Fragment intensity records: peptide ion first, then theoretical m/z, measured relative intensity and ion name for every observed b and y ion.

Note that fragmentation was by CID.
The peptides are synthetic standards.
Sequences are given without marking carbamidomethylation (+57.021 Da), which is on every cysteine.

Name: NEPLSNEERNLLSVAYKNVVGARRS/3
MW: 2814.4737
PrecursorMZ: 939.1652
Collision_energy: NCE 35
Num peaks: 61
262.151 1 y2
323.193 4 y6++
341.146 7 b3
372.727 3 y7++
418.252 2 y3
429.749 4 y8++
454.230 5 b4
489.289 4 y4
493.796 8 y9++
535.249 2 b9++
541.262 17 b5
546.311 6 y5
575.328 20 y10++
592.271 9 b10++
610.847 23 y11++
645.379 10 y6
648.813 23 b11++
655.305 6 b6
660.381 19 y12++
703.897 30 y13++
705.355 12 b12++
744.448 5 y7
748.871 12 b13++
760.439 27 y14++
784.347 13 b7
798.405 13 b14++
816.981 34 y15++
833.923 13 b15++
858.490 999 y8
874.002 36 y16++
915.455 28 b16++
952.053 21 y17++
979.503 10 b17++
986.585 18 y9
1016.574 20 y18++
1036.524 27 b18++
1069.491 15 b9
1081.095 8 y19++
1086.058 21 b19++
1135.592 11 b20++
1149.649 20 y10
1164.103 15 b21++
1181.633 6 y21++
1183.534 13 b10
1199.622 12 b22++
1220.686 22 y11
1238.175 7 y22++
1286.701 59 y23++
1296.618 18 b11
1319.754 4 y12
1355.723 2 b24++
1406.786 7 y13
1409.702 26 b12
1496.734 10 b13
1519.870 2 y14
1595.802 18 b14
1632.954 2 y15
1666.839 22 b15
1746.997 1 y16
1829.903 10 b16
1957.998 4 b17

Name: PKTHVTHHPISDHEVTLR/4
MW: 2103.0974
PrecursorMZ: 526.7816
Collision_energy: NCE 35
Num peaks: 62
155.425 4 b4+++
164.105 2 b3++
175.119 48 y1
188.448 1 b5+++
195.129 16 y3++
222.131 10 b6+++
226.155 150 b2
232.634 1 b4++
244.663 3 y4++
252.145 2 y6+++
288.203 41 y2
290.487 1 y7+++
309.184 24 y5++
313.503 5 b8+++
319.498 5 y8+++
327.203 26 b3
345.854 12 b9+++
357.193 9 y9+++
383.549 2 b10+++
389.251 5 y3
389.544 458 y10+++
401.222 2 b7++
412.560 12 b11+++
450.902 23 b12+++
464.262 33 b4
478.743 78 y8++
480.916 67 y12+++
488.319 528 y4
496.588 57 b13+++
514.599 18 y13+++
518.278 3 b9++
535.285 69 y9++
563.330 104 b5
574.820 182 b10++
583.812 999 y10++
606.308 35 b16+++
617.362 334 y5
618.336 143 b11++
652.341 189 y11++
664.378 110 b6
675.849 219 b12++
720.871 33 y12++
744.379 299 b13++
754.421 90 y6
771.395 139 y13++
801.437 209 b7
808.900 22 b14++
820.929 149 y14++
869.448 38 y7
889.458 24 y15++
908.958 4 b16++
938.495 99 b8
956.480 119 y8
965.500 1 b17++
1004.030 1 y17++
1035.548 1 b9
1069.564 16 y9
1148.632 12 b10
1166.616 42 y10
1235.664 1 b11
1303.675 3 y11
1350.691 1 b12

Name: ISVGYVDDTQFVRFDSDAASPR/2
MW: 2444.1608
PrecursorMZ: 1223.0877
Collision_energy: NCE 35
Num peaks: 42
359.204 10 y3
430.241 11 y4
501.278 672 y5
520.277 4 b5
610.805 8 y11++
616.305 18 y6
619.345 9 b6
684.339 15 y12++
703.337 529 y7
734.372 11 b7
748.368 19 y13++
798.892 999 y14++
814.409 6 b14++
818.364 62 y8
849.399 29 b8
856.405 700 y15++
913.919 30 y16++
950.447 2 b9
963.453 26 y17++
965.432 108 y9
972.952 3 b17++
1008.471 5 b18++
1044.985 20 y18++
1073.495 74 y19++
1078.505 31 b10
1087.505 20 b20++
1121.533 13 y10
1123.030 63 y20++
1166.546 29 y21++
1225.573 1 b11
1324.642 12 b12
1367.670 23 y12
1480.743 42 b13
1495.729 5 y13
1596.776 60 y14
1627.812 26 b14
1711.803 13 y15
1742.838 565 b15
1826.830 2 y16
1829.870 11 b16
1925.899 1 y17
1944.897 569 b17

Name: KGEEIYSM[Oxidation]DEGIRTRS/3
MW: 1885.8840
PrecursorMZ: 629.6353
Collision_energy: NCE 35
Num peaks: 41
182.103 1 y3++
186.124 4 b2
260.154 3 y4++
262.151 7 y2
279.150 2 b5++
315.166 17 b3
316.696 8 y5++
345.206 191 y6++
363.199 22 y3
404.198 4 b7++
409.728 572 y7++
444.209 28 b4
467.241 22 y8++
519.300 20 y4
535.229 11 b9++
540.759 38 y9++
557.293 64 b5
584.275 104 y10++
599.750 15 b10++
632.384 1 y5
665.806 138 y11++
689.405 18 y6
720.356 36 b6
722.348 179 y12++
762.854 17 b13++
786.870 159 y13++
807.388 22 b7
813.377 12 b14++
818.448 55 y7
851.391 158 y14++
879.902 999 y15++
891.428 23 b15++
933.475 4 y8
954.424 8 b8
1069.451 118 b9
1080.510 1 y9
1167.542 1 y10
1198.493 16 b10
1255.515 1 b11
1330.606 1 y11
1368.599 1 b12

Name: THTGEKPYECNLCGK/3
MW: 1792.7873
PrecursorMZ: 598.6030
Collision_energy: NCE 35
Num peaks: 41
182.586 1 y3++
199.095 1 b4++
204.134 19 y2
239.114 247 b2
239.128 247 y4++
296.150 3 y5++
340.162 31 b3
364.165 32 y3
376.165 5 y6++
376.190 5 b7++
397.183 2 b4
440.686 5 y7++
457.722 7 b8++
477.249 15 y4
522.218 19 y8++
522.243 19 b9++
526.226 16 b5
570.744 106 y9++
591.292 25 y5
634.792 68 y10++
654.321 12 b6
659.280 11 b11++
699.313 19 y11++
715.822 14 b12++
727.824 519 y12++
751.323 66 y6
751.373 66 b7
778.348 999 y13++
795.837 15 b13++
824.348 36 b14++
846.877 7 y14++
880.365 40 y7
914.437 3 b8
1043.428 14 y8
1043.479 14 b9
1140.481 82 y9
1203.510 1 b10
1268.576 2 y10
1317.553 1 b11
1430.637 1 b12
1454.640 1 y12

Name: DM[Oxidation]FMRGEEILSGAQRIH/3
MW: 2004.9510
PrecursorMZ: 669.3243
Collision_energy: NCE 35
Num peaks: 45
213.135 23 y3++
263.070 17 b2
269.161 63 y2
277.164 12 y4++
312.682 59 y5++
341.193 97 y6++
349.143 16 b5++
384.709 123 y7++
410.138 42 b3
425.262 109 y3
441.251 136 y8++
442.175 61 b7++
506.697 211 b8++
541.179 103 b4
553.320 273 y4
562.315 386 y10++
563.239 371 b9++
624.358 784 y5
626.836 328 y11++
655.347 455 y12++
663.297 121 b11++
681.379 445 y6
691.808 46 b12++
697.280 94 b5
727.326 125 b13++
733.397 78 y13++
754.301 80 b6
768.411 877 y7
791.355 57 b14++
798.917 12 y14++
869.406 246 b15++
872.452 99 y15++
881.495 254 y8
883.344 113 b7
925.948 999 b16++
994.579 43 y9
1012.386 259 b8
1123.622 24 y10
1125.470 241 b9
1238.554 43 b10
1252.664 13 y11
1309.686 3 y12
1325.586 13 b11
1382.608 7 b12
1453.645 2 b13

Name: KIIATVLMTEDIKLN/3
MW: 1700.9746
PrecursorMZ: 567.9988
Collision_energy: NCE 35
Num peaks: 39
178.139 2 b3++
242.186 52 b2
244.166 103 y4++
246.145 78 y2
264.181 11 b5++
355.270 103 b3
366.200 47 y6++
370.257 88 b7++
374.240 204 y3
416.724 253 y7++
426.307 93 b4
435.778 115 b8++
482.244 257 y8++
486.302 332 b9++
487.324 423 y4
527.355 142 b5
538.786 150 y9++
588.321 162 y10++
602.351 430 y5
608.336 210 b11++
626.424 204 b6
664.878 134 b12++
674.363 79 y12++
728.926 631 b13++
730.905 799 y13++
731.393 799 y6
739.508 315 b7
785.468 999 b14++
787.447 166 y14++
832.441 203 y7
870.548 177 b8
963.482 40 y8
971.596 46 b9
1076.566 3 y9
1100.638 7 b10
1175.634 2 y10
1215.665 18 b11
1276.682 2 y11
1328.749 14 b12

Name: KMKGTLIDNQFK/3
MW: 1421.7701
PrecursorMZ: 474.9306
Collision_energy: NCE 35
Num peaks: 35
147.113 25 y1
211.624 1 y3++
223.133 3 b4++
260.143 30 b2
268.645 5 y4++
273.657 4 b5++
294.181 47 y2
326.158 35 y5++
330.199 80 b6++
382.701 187 y6++
386.741 166 b7++
388.238 25 b3
422.240 42 y3
439.243 42 y7++
444.255 151 b8++
445.259 23 b4
501.276 27 b9++
518.277 2 y9++
536.283 250 y4
546.307 54 b5
565.305 30 b10++
582.325 53 y10++
638.840 85 b11++
647.845 345 y11++
651.310 999 y5
659.391 137 b6
764.394 290 y6
772.475 16 b7
877.478 17 y7
887.502 4 b8
978.525 2 y8
1001.545 1 b9
1035.547 12 y9
1129.603 1 b10
1163.642 2 y10